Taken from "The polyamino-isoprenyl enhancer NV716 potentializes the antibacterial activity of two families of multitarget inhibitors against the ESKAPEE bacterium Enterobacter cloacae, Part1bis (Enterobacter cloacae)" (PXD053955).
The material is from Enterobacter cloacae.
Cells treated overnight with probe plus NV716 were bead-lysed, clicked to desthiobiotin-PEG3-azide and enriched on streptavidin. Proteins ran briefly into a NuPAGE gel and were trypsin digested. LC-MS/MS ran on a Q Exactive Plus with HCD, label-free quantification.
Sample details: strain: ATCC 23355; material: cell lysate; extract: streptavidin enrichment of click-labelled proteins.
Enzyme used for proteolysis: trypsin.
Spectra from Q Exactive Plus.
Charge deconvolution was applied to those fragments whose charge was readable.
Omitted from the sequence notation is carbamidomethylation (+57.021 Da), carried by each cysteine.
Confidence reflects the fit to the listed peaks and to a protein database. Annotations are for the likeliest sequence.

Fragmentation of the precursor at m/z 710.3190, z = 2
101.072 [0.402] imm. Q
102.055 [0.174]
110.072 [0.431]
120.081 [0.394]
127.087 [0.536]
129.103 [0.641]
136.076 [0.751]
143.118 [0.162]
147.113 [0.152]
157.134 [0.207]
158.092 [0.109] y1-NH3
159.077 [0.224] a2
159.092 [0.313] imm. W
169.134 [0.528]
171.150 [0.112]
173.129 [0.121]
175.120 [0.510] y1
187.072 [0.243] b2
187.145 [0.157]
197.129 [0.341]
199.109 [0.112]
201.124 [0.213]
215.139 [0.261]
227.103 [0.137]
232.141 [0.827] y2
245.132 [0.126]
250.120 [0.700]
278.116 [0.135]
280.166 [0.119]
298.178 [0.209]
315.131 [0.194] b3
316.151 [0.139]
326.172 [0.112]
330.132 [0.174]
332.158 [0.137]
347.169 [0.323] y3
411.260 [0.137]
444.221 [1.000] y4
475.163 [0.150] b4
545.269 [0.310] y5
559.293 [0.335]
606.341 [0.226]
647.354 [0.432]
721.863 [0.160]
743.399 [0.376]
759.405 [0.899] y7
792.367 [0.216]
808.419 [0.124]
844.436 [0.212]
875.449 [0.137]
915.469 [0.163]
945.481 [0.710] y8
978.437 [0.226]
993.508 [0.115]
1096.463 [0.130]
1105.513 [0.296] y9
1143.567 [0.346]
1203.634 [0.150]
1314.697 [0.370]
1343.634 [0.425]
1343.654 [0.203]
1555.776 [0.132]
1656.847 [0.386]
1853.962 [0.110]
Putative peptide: DAQCWTLTPDGR
ID confidence: 99%
Close rivals: nothing close
Modified residues: only the fixed ones
Theoretical neutral mass: 1418.6249 Da
Mass error: -1.0 ppm
Explained intensity: 34%
Bond coverage: 9 of 11
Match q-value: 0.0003
Observed mass: 1418.623 Da